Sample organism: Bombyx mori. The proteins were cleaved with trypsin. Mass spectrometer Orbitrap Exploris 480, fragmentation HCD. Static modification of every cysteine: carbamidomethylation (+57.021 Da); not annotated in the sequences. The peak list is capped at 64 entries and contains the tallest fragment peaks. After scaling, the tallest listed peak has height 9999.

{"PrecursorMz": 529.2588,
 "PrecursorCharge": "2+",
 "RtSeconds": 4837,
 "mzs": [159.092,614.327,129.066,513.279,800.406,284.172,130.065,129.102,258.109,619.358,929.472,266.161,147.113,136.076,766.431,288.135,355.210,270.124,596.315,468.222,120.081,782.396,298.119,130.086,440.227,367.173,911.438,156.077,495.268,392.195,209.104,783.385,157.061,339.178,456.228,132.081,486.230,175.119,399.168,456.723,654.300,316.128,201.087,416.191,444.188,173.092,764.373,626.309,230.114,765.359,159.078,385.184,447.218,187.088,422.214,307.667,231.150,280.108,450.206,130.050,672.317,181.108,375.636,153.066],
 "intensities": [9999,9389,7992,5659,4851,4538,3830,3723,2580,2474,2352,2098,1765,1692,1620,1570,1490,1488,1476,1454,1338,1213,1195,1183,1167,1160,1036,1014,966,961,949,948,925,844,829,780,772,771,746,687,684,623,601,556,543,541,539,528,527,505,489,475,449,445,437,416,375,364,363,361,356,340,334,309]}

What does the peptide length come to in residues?
Its length is 10 residues.

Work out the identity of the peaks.
159.092 -> W immonium; 614.327 -> y6; 129.066 -> b2; 513.279 -> y5; 800.406 -> y7; 284.172 -> y2; 129.102 -> y1-H2O; 258.109 -> b3; 266.161 -> y2-H2O; 147.113 -> y1; 288.135 -> internal WT; 355.210 -> y3; 270.124 -> internal WT-H2O; 596.315 -> y6-H2O; 782.396 -> y7-H2O; 298.119 -> internal EW-H2O; 130.086 -> y1-NH3; 367.173 -> internal GTAH; 911.438 -> y8-H2O; 495.268 -> y5-H2O; 392.195 -> y7-NH3++; 209.104 -> internal AH; 783.385 -> y7-NH3; 316.128 -> internal EW; 201.087 -> internal AE; 416.191 -> a4; 444.188 -> b4; 173.092 -> internal TA; 230.114 -> a3; 159.078 -> internal TG; 307.667 -> y6++; 181.108 -> internal AH-CO

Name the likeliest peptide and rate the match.
GAEWTGTAHK
Estimated confidence: 99%

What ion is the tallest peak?
The peak at m/z 159.092 is W immonium: the immonium ion of tryptophan.